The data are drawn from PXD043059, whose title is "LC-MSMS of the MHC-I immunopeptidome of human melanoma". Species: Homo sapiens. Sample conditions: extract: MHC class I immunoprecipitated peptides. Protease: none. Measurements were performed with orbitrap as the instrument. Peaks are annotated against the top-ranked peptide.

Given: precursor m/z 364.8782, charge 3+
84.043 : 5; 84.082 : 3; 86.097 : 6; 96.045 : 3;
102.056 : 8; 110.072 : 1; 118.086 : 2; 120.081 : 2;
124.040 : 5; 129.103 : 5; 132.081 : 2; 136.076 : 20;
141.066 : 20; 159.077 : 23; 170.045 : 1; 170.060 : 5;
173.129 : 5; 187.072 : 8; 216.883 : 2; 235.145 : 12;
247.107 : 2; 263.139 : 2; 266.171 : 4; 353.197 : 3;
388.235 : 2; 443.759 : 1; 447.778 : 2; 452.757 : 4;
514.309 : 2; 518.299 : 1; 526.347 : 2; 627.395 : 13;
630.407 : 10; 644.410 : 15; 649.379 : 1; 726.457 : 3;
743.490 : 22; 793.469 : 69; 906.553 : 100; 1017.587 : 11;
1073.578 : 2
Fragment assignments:
84.043,imm(E-H2O)
86.097,imm(L/I)
102.056,imm(E)
136.076,imm(Y)
159.077,a2
187.072,b2
235.145,internal YV-CO
263.139,internal YV
518.299,y8^2
526.347,y4-NH3
627.395,y5-NH3
726.457,y6-NH3
743.490,y6
906.553,y7
1017.587,y8-H2O
Top hit: GEYVTVRRI
Confidence: 99%
Alternatives: none
Elemental formula: C48H81N15O14 | Calculated monoisotopic mass: 1091.6087 Da | Precursor mass error: +3.7 ppm | Bond coverage: 3 of 8 | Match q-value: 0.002 | Protein: STE20-related kinase adapter protein alpha (STRADA, Q7RTN6) | Residues: 94-102 | Protein's organism: Homo sapiens | Measured neutral mass: 1091.613 Da